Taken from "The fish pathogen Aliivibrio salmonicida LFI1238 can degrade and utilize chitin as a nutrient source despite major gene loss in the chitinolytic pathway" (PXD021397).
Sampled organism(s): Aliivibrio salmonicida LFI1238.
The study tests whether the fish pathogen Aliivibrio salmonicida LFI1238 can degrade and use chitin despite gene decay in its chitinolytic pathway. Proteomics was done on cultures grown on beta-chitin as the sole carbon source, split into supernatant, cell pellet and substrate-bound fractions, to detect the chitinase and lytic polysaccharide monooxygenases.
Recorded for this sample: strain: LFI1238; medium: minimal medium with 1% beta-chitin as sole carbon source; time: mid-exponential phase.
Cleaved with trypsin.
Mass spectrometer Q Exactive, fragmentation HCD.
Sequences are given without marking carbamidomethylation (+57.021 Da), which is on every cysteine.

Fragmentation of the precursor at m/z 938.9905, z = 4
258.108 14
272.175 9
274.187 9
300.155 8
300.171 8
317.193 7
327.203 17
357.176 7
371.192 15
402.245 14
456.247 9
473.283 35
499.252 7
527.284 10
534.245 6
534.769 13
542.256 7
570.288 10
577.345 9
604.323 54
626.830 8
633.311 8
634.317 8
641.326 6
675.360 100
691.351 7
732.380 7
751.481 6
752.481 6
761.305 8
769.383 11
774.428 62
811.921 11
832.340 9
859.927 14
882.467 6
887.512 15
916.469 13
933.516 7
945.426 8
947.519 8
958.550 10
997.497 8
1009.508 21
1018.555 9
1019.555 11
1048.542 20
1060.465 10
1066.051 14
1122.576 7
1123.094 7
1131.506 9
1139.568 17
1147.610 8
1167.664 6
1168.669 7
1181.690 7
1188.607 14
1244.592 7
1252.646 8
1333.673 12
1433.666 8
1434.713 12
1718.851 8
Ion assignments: int(EQ) at 258.108, int(IW-CO) at 272.175, y2 at 274.187, int(VEA) at 300.155, int(IW) at 300.171, b3 at 327.203, int(QVE) at 357.176, int(LEQ) at 371.192, y3 at 402.245, b4 at 456.247, y4 at 473.283, b5 at 527.284, y5 at 604.323, b6 at 641.326, y6 at 675.360, b7 at 769.383, y7 at 774.428, y16^2 at 859.927, b8 at 882.467, y8 at 887.512, y17^2 at 916.469, y9 at 958.550, b9 at 997.497, y18^2 at 1009.508, y19^2 at 1066.051, b11 at 1139.568, y11 at 1188.607, b12 at 1252.646, y16 at 1718.851
ID: VQVEANQLDAALEQLIWISNNSKDDALVAMAQVR (firm)
Molecular formula: C162H266N46O54S | Precursor error: +3.3 ppm | Matched intensity: 64% | Bond coverage: 22 of 33 | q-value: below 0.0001 | Neutral mass: 3751.933 Da | Residues whose order the peaks leave open: V1-V3, E13-L15, S19-K23, V33-R34